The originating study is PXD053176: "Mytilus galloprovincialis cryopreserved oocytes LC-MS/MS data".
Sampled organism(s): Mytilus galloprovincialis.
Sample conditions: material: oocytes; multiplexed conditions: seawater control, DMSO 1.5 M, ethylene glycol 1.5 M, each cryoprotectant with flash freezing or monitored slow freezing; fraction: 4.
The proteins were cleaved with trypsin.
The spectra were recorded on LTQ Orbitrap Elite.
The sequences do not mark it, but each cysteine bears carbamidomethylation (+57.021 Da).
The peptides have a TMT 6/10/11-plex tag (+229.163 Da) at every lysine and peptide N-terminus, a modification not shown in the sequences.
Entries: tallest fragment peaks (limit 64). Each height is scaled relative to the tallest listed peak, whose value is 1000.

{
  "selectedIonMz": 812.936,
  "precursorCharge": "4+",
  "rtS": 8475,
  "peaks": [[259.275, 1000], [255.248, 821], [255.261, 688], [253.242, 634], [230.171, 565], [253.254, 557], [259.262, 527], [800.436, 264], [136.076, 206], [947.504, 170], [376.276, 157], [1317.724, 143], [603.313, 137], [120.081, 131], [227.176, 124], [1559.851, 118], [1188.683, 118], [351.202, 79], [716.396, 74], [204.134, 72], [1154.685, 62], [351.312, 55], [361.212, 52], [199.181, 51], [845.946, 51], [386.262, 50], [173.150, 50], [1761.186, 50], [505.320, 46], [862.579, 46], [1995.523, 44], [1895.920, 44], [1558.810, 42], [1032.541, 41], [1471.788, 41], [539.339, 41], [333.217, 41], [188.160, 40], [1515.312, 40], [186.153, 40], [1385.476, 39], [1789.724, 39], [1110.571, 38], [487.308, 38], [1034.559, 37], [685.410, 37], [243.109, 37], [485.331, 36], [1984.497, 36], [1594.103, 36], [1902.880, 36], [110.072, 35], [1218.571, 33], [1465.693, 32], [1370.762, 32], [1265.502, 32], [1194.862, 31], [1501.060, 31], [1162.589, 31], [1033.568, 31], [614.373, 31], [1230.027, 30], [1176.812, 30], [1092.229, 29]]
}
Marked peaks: 136.076 [imm Y], 230.171 [whole tag], 333.217 [a_1], 361.212 [b_1], 376.276 [y_1], 487.308 [y_2-H2O], 505.320 [y_2], 603.313 [b_3], 716.396 [b_4], 845.946 [b_10(2+)], 862.579 [y_3], 1154.685 [y_5], 1188.683 [b_6], 1317.724 [b_7], 1370.762 [y_7], 1471.788 [y_8], 1559.851 [b_9]
Potential peptides:
1. MNQIKDEIEMSTSEYEKEK | 99%
Modifications: only the fixed ones; Share of listed intensity explained: 23%; Cleavages seen: 13 of 18; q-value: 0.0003; Organism: Mytilus galloprovincialis; Order taken from the database: N2-Q3, K5-D6, I8-E9, S13-E14, Y15-E16